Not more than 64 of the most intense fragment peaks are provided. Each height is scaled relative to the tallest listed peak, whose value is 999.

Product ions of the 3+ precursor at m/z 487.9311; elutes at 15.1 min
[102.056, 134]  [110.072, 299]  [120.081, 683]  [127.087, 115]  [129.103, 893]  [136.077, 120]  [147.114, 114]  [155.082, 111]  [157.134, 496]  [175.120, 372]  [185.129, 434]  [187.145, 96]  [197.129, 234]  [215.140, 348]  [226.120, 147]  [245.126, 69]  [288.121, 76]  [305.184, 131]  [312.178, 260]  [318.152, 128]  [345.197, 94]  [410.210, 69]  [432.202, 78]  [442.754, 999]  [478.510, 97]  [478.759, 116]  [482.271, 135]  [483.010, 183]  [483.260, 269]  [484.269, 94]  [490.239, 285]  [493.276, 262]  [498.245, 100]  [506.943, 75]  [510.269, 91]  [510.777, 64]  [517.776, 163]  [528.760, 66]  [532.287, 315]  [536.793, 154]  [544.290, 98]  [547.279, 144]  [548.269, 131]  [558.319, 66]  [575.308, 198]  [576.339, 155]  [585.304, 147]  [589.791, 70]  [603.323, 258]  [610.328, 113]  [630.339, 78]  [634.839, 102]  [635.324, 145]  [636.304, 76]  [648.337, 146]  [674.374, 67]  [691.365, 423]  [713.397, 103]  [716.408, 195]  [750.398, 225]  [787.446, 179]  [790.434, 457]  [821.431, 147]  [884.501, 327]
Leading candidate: ELFSTPAGQEVRK - near certain
Modified residues: none
Formula: C64H104N18O21
Monoisotopic mass: 1460.7623 Da
Mass error: +6.2 ppm
Intensity explained: 36%
Protein's organism: Acididesulfobacillus acetoxydans
Fragment ions: a1 (102.056) | imm F (120.081) | y1-H2O (129.103) | y1 (147.114) | a2 (215.140) | int PAG (226.120) | y8^2 (442.754) | y9-H2O^2 (484.269) | y9^2 (493.276) | y10^2 (536.793) | y11^2 (610.328) | y6 (716.408) | y7 (787.446) | y8 (884.501)

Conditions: Sample: Acididesulfobacillus acetoxydans. Sample details: strain: DSM 29876; material: cells; medium: anoxic basal medium with glycerol and yeast extract; time: mid-exponential phase; treatment: sulfate as electron acceptor (20 mM sulfate). Peptides were produced with trypsin as the protease. Run on Orbitrap Exploris 480, fragmented with HCD.